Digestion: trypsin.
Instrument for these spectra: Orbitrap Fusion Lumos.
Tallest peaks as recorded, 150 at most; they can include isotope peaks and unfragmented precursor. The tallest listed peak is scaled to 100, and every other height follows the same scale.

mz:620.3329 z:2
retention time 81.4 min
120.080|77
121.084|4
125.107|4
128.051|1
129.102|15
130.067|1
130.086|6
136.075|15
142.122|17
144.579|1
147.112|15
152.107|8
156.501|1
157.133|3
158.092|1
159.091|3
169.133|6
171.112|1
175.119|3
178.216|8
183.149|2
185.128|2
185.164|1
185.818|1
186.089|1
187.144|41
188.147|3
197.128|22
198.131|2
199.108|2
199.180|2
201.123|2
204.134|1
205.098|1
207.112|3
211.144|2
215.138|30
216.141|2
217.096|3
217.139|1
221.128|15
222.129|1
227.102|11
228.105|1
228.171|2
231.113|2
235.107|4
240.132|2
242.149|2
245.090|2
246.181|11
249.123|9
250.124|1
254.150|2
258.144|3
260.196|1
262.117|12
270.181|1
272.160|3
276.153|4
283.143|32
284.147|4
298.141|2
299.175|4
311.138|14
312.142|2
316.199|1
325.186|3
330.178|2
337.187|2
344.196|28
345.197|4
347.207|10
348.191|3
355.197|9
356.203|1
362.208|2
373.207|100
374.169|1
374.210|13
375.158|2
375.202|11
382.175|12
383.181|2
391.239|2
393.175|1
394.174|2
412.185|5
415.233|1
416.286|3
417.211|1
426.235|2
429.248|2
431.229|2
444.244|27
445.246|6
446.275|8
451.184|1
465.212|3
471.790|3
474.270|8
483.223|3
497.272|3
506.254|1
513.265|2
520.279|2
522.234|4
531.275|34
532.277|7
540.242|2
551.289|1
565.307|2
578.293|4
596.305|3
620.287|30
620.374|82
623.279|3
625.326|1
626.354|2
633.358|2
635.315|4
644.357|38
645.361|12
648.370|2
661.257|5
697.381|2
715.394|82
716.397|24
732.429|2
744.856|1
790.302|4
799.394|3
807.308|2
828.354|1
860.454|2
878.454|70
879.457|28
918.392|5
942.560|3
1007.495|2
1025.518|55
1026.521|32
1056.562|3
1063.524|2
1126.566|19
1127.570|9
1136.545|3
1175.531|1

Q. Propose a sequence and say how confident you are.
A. LTFYALSAPEK
Chance of being right: 0.99

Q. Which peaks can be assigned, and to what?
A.
  147.11 y(1)+
  276.15 y(2)+
  373.21 y(3)+
  444.24 y(4)+
  531.28 y(5)+
  644.36 y(6)+
  715.39 y(7)+
  878.45 y(8)+
  1025.52 y(9)+
  513.27 y(9)++
  1126.57 y(10)+
  215.14 b(2)+
  362.21 b(3)+
  596.31 b(5)+
  129.10 y(1)-H2O+
  130.09 y(1)-NH3+
  258.14 y(2)-H2O+
  355.20 y(3)-H2O+
  426.24 y(4)-H2O+
  626.35 y(6)-H2O+
  697.38 y(7)-H2O+
  860.45 y(8)-H2O+
  197.13 b(2)-H2O+
  344.20 b(3)-H2O+
  578.29 b(5)-H2O+
  187.14 a(2)+
  157.13 internal-AL-CO
  185.13 internal-AL
  199.11 internal-PE-CO
  201.12 internal-LS
  207.11 internal-YA-CO
  221.13 internal-TF-CO
  227.10 internal-PE
  231.11 internal-TF-H2O
  235.11 internal-YA
  249.12 internal-TF
  254.15 internal-ALS-H2O
  272.16 internal-ALS
  283.14 internal-FY-CO
  311.14 internal-FY
  348.19 internal-YAL
  382.18 internal-FYA
  394.17 internal-TFY-H2O
  412.19 internal-TFY
  483.22 internal-TFYA
  120.08 immonium F
  136.08 immonium Y
  121.08 immonium F M+1
  188.15 a(2)+ M+1
  198.13 b(2)-H2O+ M+1
  216.14 b(2)+ M+1
  222.13 internal-TF-CO M+1
  228.11 internal-PE M+1
  250.12 internal-TF M+1
  284.15 internal-FY-CO M+1
  312.14 internal-FY M+1
  345.20 b(3)-H2O+ M+1
  356.20 y(3)-H2O+ M+1
  374.21 y(3)+ M+1
  383.18 internal-FYA M+1
  445.25 y(4)+ M+1
  532.28 y(5)+ M+1
  645.36 y(6)+ M+1
  716.40 y(7)+ M+1
  879.46 y(8)+ M+1
  1026.52 y(9)+ M+1
  1127.57 y(10)+ M+1